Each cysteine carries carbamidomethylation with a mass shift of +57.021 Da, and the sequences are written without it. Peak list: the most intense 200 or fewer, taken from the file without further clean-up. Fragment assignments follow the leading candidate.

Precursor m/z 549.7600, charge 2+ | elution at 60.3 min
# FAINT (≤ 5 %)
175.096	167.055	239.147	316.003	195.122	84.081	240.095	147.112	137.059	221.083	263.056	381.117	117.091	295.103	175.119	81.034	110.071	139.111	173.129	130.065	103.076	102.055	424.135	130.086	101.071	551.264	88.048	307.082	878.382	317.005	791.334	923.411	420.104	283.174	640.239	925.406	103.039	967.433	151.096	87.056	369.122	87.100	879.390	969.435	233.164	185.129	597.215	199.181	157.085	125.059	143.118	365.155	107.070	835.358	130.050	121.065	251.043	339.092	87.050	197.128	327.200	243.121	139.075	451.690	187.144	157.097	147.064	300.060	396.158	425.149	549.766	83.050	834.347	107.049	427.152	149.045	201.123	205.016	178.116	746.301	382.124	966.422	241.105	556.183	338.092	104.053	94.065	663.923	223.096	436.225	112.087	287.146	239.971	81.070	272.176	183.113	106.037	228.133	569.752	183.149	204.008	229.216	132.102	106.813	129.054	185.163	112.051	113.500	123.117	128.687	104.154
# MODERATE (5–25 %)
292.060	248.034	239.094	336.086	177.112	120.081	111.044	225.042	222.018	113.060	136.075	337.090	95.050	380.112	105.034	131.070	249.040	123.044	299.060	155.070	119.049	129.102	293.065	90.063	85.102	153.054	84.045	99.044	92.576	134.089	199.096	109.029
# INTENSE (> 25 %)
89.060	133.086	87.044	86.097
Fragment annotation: none
Possible identities: unknown
Neutral mass: 1097.505 Da

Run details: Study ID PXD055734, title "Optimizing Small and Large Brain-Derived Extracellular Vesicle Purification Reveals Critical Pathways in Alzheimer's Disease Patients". Derived from Homo sapiens. Digestion: trypsin. Peptides were fragmented with HCD and the spectra were recorded on Q Exactive.